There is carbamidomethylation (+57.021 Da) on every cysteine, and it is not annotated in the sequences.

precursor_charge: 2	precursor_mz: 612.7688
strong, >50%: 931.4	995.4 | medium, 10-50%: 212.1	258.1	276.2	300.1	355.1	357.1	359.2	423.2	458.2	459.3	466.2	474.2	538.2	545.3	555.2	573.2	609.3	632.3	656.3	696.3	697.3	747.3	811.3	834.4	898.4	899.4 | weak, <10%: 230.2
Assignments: b2-H2O = 212.1 | b2 = 230.2 | y2-H2O = 258.1 | y2 = 276.2 | y3 = 423.2 | y4 = 538.2 | y5 = 609.3 | y6 = 696.3 | y6 iso1 = 697.3 | y7 = 811.3 | y8 = 898.4 | y8 iso1 = 899.4 | b9-H2O = 931.4 | y9 = 995.4
Assignment: KTPSDSADM(ox)EK [99%]
Modifications: oxidation on M9 | Theoretical neutral mass: 1223.5340 Da | Explained intensity: 55% | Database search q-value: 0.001 | Protein match: Bifunctional purine biosynthesis protein ATIC (ATIC, A0A671X2J0) | Residues: 89-99 | Species: Sparus aurata | Precursor neutral mass: 1223.523 Da | Order not fixed by the main ion series: K1-T2, E10-K11

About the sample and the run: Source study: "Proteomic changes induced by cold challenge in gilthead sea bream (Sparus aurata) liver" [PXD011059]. Origin (species): Sparus aurata. Conditions of this sample: material: liver (pool of three fish); time: t0 (start, 18 °C); medium: experimental feed formulation; setting: recirculating aquaculture system tanks; extract: urea/thiourea/CHAPS protein extract, filter-aided tryptic digest. The digest was prepared with trypsin. Which instrument? Q-Tof Ultima. Expect fragment mass errors of up to 0.5 m/z.